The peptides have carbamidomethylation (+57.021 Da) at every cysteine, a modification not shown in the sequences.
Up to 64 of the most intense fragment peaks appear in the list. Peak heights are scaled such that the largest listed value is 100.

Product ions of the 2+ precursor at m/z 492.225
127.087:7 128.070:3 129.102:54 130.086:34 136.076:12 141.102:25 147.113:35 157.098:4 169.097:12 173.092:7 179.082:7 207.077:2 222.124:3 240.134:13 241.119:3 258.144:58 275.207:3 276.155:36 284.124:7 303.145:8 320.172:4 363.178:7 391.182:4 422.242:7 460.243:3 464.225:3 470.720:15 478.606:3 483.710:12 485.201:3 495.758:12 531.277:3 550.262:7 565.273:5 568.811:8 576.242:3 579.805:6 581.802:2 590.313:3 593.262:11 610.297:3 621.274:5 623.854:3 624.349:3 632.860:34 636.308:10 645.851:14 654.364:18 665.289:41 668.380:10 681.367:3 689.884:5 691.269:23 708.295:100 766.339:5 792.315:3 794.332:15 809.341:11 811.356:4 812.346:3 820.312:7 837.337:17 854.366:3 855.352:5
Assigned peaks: 129.10 is y(1)-H2O, 130.09 is y(1)-NH3, 136.08 is Imm-Y, 147.11 is y(1), 179.08 is a(1), 207.08 is b(1), 258.14 is y(2)-H2O, 276.16 is y(2), 363.18 is b(2), 391.18 is y(3), 464.23 is b(3), 483.71 is parent-NH3++, 565.27 is a(4), 576.24 is b(4)-NH3, 593.26 is b(4), 621.27 is y(5), 691.27 is b(5)-NH3, 708.30 is b(5), 809.34 is a(6), 820.31 is b(6)-NH3, 837.34 is b(6)
Leading candidate: (carb)-YRTEDEK
ID confidence: high
Lower-ranked matches: n/a
Theoretical neutral mass: 982.4356 Da; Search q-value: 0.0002; Precursor neutral mass: 982.435 Da

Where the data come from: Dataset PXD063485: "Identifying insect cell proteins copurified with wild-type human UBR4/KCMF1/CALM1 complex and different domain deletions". Origin (species): Trichoplusia ni. Conditions of this sample: strain: High Five cells; material: purified recombinant human UBR4/KCMF1/CALM1 complex with copurified insect proteins; extract: HisTrap affinity and size-exclusion purification. Peptides were generated by digestion with trypsin. Spectra from Orbitrap Exploris 480, fragmentation method HCD.